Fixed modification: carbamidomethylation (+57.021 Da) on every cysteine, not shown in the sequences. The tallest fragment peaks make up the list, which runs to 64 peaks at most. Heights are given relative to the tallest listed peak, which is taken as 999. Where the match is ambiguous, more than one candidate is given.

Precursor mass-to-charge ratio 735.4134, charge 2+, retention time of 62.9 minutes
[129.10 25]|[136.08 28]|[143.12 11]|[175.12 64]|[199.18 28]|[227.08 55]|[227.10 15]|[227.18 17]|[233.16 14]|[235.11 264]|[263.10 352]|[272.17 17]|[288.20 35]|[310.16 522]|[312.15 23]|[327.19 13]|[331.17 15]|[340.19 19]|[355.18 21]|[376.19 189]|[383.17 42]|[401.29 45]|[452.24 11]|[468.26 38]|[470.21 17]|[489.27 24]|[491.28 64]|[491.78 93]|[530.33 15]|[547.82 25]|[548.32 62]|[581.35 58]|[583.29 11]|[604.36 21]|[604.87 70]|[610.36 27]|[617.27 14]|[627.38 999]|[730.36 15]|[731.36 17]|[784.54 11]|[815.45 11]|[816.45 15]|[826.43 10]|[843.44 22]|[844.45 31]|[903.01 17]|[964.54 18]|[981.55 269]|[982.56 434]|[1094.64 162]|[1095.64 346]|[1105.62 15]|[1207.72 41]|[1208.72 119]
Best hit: DFLLK[Biotin]PEILR
Probability correct: 90%
Close rivals: n/a
Modifications: biotinylation on K5; Chemical formula: C69H112N16O17S; Theoretical neutral mass: 1468.8112 Da; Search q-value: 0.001
Explained peaks: [(175.12, "y1"), (199.18, "internal LL-CO"), (227.10, "internal PE"), (227.18, "internal LL"), (235.11, "a2"), (263.10, "b2"), (288.20, "y2"), (340.19, "internal PEI"), (376.19, "b3"), (401.29, "y3"), (452.24, "internal K[Biotin]P"), (468.26, "internal LK[Biotin]"), (489.27, "b4"), (491.28, "y6++"), (530.33, "y4"), (547.82, "y7++"), (581.35, "internal LLK[Biotin]"), (604.36, "y8++"), (610.36, "y5-NH3"), (627.38, "y5"), (815.45, "a5"), (843.44, "b5"), (981.55, "y6"), (1094.64, "y7"), (1207.72, "y8")]

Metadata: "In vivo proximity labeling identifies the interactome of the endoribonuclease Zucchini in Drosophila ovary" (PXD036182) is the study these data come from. The sample derives from Drosophila melanogaster. The peptides come from proteins digested with trypsin. Mass spectrometer Orbitrap Eclipse, fragmentation HCD.